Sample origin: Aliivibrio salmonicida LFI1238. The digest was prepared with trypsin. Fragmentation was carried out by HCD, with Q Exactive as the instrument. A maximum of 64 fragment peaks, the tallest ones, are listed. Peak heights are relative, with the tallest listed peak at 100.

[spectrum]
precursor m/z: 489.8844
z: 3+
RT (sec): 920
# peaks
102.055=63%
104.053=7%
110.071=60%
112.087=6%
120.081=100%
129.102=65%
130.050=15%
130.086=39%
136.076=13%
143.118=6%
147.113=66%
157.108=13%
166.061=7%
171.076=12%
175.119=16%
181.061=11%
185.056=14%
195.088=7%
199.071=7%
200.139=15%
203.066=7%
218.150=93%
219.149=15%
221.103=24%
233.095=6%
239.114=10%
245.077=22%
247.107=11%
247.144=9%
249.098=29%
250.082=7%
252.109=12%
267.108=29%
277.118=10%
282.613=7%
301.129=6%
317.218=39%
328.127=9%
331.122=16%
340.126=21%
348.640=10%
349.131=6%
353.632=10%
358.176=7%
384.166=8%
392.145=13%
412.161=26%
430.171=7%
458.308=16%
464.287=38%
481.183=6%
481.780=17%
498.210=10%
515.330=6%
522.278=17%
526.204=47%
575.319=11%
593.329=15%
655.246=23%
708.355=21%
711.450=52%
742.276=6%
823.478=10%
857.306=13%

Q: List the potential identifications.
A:
* EYHNESDEFVAK (strong, 85%)
* EHYNESDEFVAK (very weak, 15%)
The order of two neighbouring residues is in doubt.

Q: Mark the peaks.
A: 147.113 -> y1, 218.150 -> y2, 317.218 -> y3, 464.287 -> y4, 593.329 -> y5, 708.355 -> y6, 430.171 -> b3, 129.102 -> y1-H2O, 130.086 -> y1-NH3, 200.139 -> y2-H2O, 575.319 -> y5-H2O, 412.161 -> b3-H2O, 526.204 -> b4-H2O, 655.246 -> b5-H2O, 328.127 -> b5-H2O++, 742.276 -> b6-H2O, 857.306 -> b7-H2O, 102.055 -> a1, 185.056 -> SD-H2O internal, 203.066 -> SD internal, 219.149 -> FV-CO internal, 245.077 -> DE internal, 247.144 -> FV internal, 252.109 -> HN internal, 277.118 -> EF internal, 301.129 -> YH internal, 331.122 -> NES internal, 392.145 -> DEF internal, 110.071 -> Imm-H, 120.081 -> Imm-F, 136.076 -> Imm-Y

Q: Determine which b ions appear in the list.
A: b3.

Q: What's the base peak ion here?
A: The ion at m/z 120.081 is Imm-F, corresponding to the immonium ion of phenylalanine.

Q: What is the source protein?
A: Triosephosphate isomerase (tpiA, B6EPI8), residues 102 to 113.

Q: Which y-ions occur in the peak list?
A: y1, y2, y3, y4, y5 and y6.